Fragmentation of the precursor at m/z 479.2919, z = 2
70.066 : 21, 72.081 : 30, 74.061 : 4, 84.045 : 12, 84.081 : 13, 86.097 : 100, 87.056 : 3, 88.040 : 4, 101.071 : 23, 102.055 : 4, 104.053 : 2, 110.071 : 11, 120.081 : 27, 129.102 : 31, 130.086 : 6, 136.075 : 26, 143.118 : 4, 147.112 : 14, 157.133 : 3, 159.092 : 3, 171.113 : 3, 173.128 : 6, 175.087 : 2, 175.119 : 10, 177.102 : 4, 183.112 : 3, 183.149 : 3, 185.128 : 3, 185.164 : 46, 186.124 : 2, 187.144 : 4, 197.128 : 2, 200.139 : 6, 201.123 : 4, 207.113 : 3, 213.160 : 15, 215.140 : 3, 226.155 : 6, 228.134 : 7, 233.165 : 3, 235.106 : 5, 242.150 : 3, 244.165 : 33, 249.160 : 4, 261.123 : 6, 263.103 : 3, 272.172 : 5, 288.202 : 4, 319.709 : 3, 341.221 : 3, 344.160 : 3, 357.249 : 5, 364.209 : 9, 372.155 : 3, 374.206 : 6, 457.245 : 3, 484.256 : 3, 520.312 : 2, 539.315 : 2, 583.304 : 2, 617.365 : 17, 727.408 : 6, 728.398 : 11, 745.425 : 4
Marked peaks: immonium L/I (86.097); a(2) (185.164); y(2) (244.165); y(1)-H2O (129.102); immonium V (72.081); immonium Y (136.075); immonium Q (101.071); immonium P (70.066); y(5) (617.365); b(2) (213.160); y(1) (147.112); immonium K-NH3 (84.081); immonium Q-NH3 (84.045); y(6)-NH3 (728.398); VQ internal (228.134); PY internal (261.123); y(1)-NH3 (130.086); VQ-CO internal (200.139); PYL internal (374.206); y(2)-H2O (226.155); y(3) (357.249); y(6) (745.425); b(3) (341.221); y(4) (520.312)
Best match: IVQPYLPK [99%]
Error: -0.3 ppm | Intensity explained: 71% | Bonds covered: 6 of 7 | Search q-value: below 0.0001 | Taxon: Nasonia vitripennis | Observed mass: 956.569 Da | Order taken from the database: I1-V2

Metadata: Species of origin: Nasonia vitripennis. Enzyme: trypsin. Acquired on Q Exactive HF.